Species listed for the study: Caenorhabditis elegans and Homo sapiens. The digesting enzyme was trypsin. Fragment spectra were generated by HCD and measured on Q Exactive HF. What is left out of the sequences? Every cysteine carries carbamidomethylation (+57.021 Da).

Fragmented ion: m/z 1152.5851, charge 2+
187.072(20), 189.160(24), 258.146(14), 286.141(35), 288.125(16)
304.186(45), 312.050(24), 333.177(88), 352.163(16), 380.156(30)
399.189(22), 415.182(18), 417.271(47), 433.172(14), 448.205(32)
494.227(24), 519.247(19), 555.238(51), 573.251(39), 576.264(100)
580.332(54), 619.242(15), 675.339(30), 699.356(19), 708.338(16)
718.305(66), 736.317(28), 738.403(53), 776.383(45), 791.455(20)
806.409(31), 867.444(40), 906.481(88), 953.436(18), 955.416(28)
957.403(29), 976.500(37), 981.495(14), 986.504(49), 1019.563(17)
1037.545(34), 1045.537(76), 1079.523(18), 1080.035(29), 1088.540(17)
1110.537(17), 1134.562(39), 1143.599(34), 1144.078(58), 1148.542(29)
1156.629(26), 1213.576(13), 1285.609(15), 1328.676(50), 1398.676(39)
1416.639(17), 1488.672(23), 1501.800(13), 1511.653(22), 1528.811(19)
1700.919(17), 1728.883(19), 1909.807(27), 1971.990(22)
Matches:
1. VDLGRLHDLHGDSITVGADGEK, firm
Modified residues: none | Elemental formula: C97H158N30O35 | Error: +2.2 ppm | Share of listed intensity explained: 52% | Species: Caenorhabditis elegans | Neutral mass: 2303.156 Da | Order taken from the database: V1-D2, L3-H7, G11-D12, S13-I14, G20-E21
Assigned peaks: 333.177 [y3]; 448.205 [y4]; 519.247 [y5]; 576.264 [y6]; 675.339 [y7]; 776.383 [y8]; 976.500 [y10]; 1148.542 [y12]; 1285.609 [y13]; 1398.676 [y14]; 1045.537 [y20++]; 791.455 [b7]; 906.481 [b8]; 1019.563 [b9]; 1156.629 [b10]; 1328.676 [b12]; 1528.811 [b14]; 1728.883 [b16]; 1971.990 [b19]; 986.504 [b19++]; 1079.523 [b21++]; 258.146 [y2-H2O]; 699.356 [b13-H2O++]; 806.409 [b15-H2O++]; 1700.919 [a16]; 1143.599 [precursor-H2O++]; 1144.078 [precursor-NH3++]; 187.072 [internal-AD]; 286.141 [internal-DLG]